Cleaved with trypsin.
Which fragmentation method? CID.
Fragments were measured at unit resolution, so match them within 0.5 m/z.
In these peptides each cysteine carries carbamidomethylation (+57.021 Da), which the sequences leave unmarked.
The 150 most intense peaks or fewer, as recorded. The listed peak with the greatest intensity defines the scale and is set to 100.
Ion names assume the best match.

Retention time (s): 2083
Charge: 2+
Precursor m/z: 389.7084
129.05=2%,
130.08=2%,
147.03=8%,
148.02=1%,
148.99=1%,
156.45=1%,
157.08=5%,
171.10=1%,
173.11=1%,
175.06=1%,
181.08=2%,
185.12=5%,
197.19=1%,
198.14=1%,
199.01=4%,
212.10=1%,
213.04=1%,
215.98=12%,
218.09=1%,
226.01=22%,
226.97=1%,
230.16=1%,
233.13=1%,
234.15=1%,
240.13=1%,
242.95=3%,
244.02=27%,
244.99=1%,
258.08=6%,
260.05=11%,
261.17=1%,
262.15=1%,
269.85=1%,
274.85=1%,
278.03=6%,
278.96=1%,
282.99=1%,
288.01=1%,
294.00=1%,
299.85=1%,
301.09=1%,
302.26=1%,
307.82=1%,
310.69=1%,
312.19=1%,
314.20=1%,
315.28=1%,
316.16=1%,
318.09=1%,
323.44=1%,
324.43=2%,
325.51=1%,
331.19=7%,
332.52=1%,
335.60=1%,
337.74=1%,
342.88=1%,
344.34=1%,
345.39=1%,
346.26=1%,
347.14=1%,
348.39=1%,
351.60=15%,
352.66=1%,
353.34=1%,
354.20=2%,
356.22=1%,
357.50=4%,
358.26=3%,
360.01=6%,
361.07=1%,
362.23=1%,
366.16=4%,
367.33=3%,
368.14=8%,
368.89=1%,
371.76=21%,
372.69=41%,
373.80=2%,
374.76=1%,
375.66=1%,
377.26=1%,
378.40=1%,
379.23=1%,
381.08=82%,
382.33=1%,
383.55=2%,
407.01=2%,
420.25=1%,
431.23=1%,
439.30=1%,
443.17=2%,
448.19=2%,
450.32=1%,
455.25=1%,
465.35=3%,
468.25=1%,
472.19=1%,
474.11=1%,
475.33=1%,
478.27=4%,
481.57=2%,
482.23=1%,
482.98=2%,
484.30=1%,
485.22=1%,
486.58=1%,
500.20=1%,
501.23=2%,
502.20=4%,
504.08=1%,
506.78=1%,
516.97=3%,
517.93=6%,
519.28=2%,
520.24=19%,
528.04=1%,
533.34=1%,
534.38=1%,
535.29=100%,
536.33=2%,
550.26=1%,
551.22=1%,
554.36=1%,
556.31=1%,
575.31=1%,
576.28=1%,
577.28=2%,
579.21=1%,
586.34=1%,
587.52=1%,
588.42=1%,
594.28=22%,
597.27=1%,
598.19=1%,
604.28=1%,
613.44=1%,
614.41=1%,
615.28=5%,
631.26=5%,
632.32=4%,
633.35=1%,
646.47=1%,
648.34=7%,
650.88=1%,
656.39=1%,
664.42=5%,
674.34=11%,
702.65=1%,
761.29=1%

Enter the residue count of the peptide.
7 amino acid residues.

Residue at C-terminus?
That is lysine (K).

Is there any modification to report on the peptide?
Nope.

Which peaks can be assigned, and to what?
y1 = 147.03, y2 = 260.05, y3 = 331.19, y4 = 478.27, y5 = 535.29, y6 = 664.42, b2 = 244.02, b4 = 448.19, y1-H2O = 129.05, y1-NH3 = 130.08, b2-H2O = 226.01, b5-NH3 = 502.20, b6-NH3 = 615.28, a2 = 215.98, parent-H2O²⁺ = 381.08, y5 isotope = 536.33

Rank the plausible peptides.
{"NEGFAIK": "99%"}

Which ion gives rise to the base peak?
Peak at m/z 535.29, assigned y5: the last 5 residues (GFAIK), charge 1+.

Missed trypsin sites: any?
No missed sites.

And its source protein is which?
Uncharacterized isochorismatase family protein YrdC (yrdC, O07081), residues 65 to 71.